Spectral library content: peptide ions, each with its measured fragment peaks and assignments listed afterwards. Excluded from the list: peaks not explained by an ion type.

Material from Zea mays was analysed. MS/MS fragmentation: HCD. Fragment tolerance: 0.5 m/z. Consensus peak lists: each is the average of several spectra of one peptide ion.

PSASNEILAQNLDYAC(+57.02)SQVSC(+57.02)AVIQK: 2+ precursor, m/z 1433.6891
147.2;17 [y1],
185.1;25 [b2],
228.3;19 [a3],
257.2;21 [y2-18],
258.2;24 [y2-17],
275.3;26 [y2],
343.2;16 [b4],
388.3;23 [y3],
440.2;18 [b5-17],
457.3;21 [b5],
487.4;34 [y4],
558.4;25 [y5],
568.3;15 [b6-18],
569.3;43 [b6-17],
586.3;60 [b6],
587.3;16 [b6+i],
671.4;27 [a7],
681.4;64 [b7-18],
699.5;70 [b7],
718.4;36 [y6],
805.5;100 [y7],
806.6;19 [y7+i],
812.5;36 [b8],
813.6;15 [b8+i],
883.5;40 [b9],
904.6;25 [y8],
1032.7;21 [y9],
1119.6;39 [y10],
1238.7;16 [b12],
1279.7;42 [y11],
1350.8;42 [y12],
1513.9;45 [y13],
1514.8;19 [y13+i],
1516.8;15 [b14],
1628.6;34 [y14],
1741.8;23 [y15],
1855.9;42 [y16]
Estimated confidence: 99%

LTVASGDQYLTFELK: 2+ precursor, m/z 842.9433
243.3;10 [y2-17],
454.3;11 [b5-18],
637.5;79 [y5],
638.4;23 [y5+i],
750.5;51 [y6],
751.5;19 [y6+i],
913.6;44 [y7],
1024.6;25 [y8-17],
1041.6;36 [y8],
1042.7;20 [y8+i],
1156.7;22 [y9],
1157.7;15 [y9+i],
1213.7;70 [y10],
1214.7;38 [y10+i],
1300.7;100 [y11],
1301.7;56 [y11+i],
1371.8;78 [y12],
1372.8;53 [y12+i]
Estimated confidence: 99%

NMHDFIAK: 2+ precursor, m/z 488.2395
147.2;95 [y1],
218.2;100 [a2 or y2],
229.2;14 [b2-17],
246.2;12 [b2],
314.3;4 [y3-17],
331.3;13 [y3],
383.2;19 [b3],
431.4;26 [y7(2+)],
478.4;33 [y4],
481.2;17 [b4-17],
482.2;4 [b4-17+i],
498.3;42 [b4],
499.2;8 [b4+i],
593.4;56 [y5],
594.4;16 [y5+i],
617.4;24 [a5],
628.3;19 [b5-17],
645.4;61 [b5],
646.3;15 [b5+i],
713.4;8 [y6-17],
714.5;4 [y6-17+i],
730.5;99 [y6],
740.4;8 [b6-18],
741.4;11 [b6-17],
758.4;26 [b6],
759.4;8 [b6+i],
861.5;10 [y7]
Estimated confidence: 99%